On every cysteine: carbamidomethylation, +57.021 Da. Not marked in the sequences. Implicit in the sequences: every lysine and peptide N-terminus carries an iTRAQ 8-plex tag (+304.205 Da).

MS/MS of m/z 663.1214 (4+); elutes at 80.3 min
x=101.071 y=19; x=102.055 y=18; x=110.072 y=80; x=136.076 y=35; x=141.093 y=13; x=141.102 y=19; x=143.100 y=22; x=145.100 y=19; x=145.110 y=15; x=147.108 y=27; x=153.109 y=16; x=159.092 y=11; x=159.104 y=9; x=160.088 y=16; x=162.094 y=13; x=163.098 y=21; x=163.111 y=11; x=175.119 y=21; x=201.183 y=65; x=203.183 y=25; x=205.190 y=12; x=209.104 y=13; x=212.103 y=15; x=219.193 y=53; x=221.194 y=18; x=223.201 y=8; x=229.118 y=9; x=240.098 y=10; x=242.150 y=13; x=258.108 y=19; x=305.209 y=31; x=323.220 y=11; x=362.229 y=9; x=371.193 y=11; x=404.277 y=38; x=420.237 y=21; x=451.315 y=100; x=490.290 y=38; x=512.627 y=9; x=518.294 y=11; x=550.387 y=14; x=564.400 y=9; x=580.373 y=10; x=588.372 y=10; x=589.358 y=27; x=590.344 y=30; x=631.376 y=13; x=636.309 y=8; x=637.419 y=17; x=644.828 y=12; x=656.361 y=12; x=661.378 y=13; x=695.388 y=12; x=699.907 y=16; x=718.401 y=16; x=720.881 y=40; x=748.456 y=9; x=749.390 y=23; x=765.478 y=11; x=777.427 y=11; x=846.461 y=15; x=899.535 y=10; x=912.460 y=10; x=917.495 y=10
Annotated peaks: 451.315 y1 +K, 550.387 y2 +V, 637.419 y3 +S, 765.478 y4 +Q, 362.229 b1 +G, 490.290 b2 +Q, 589.358 b3 +V, 718.401 b4 +E, 846.461 b5 +Q, 917.495 b6 +A, 748.456 y4-NH3, 371.193 int QEL, 101.071 imm. Q, 102.055 imm. E, 305.209 whole tag
Best hit: GQVEQANQELQELIQSVK (confidence 99%)
Modified residues: only the fixed ones
Chemical formula: C100[13C]14H193N31[15N]2O38
Theoretical neutral mass: 2648.4595 Da
Backbone bonds with an ion: 10 of 17
Protein: Laminin subunit beta-2 (LAMB2, P55268)
Protein positions: 1503-1520
Protein's organism: Homo sapiens
Neutral mass: 2648.456 Da
Residues the ladder does not order: N7-I14

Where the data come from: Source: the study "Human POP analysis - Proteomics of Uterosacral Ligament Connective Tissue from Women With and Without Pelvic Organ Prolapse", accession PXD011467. The sample was taken from Homo sapiens. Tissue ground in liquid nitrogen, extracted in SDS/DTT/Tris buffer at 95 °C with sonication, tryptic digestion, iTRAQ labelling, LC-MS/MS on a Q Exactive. Recorded for this sample: material: uterosacral ligament connective tissue. Digestion: trypsin. Instrument for these spectra: Q Exactive.